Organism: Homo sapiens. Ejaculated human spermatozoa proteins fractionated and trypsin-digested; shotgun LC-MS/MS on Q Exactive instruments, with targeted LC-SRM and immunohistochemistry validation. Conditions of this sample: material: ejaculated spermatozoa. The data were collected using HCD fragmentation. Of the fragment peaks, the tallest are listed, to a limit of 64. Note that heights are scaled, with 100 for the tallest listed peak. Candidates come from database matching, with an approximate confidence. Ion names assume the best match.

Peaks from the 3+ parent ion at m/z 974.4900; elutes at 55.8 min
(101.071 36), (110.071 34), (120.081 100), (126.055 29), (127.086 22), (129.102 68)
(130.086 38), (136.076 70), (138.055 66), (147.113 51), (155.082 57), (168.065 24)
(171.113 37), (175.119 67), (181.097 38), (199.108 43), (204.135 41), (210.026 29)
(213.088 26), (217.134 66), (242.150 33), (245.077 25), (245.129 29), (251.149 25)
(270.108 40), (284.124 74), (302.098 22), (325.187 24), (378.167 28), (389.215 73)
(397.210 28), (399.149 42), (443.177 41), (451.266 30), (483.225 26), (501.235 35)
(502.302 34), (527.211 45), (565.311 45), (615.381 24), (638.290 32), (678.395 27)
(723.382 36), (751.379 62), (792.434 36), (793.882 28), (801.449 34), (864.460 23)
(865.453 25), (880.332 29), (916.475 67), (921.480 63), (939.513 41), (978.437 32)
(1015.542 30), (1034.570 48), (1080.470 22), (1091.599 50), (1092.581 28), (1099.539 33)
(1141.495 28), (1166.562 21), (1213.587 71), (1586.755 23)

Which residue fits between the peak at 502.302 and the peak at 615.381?
The interval measures 113.079 and matches leucine or isoleucine (L/I), residue mass 113.084.

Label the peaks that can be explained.
110.071 immonium H, 120.081 immonium F, 129.102 y1-H2O, 130.086 y1-NH3, 147.113 y1, 204.135 y2, 251.149 b2, 302.098 internal DAD, 325.187 internal GLGP, 389.215 y4, 443.177 internal PTED, 502.302 y5, 615.381 y6, 638.290 b6, 723.382 a7, 751.379 b7, 793.882 y15++, 801.449 y8, 864.460 b8, 916.475 y9, 921.480 b9, 1015.542 y10, 1034.570 b10, 1586.755 y15

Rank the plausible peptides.
LHSENGILGLGPFPTEDEVDADLINAGK (almost certain)

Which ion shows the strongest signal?
Ion: immonium F. m/z: 120.081. Corresponds to the immonium ion of phenylalanine.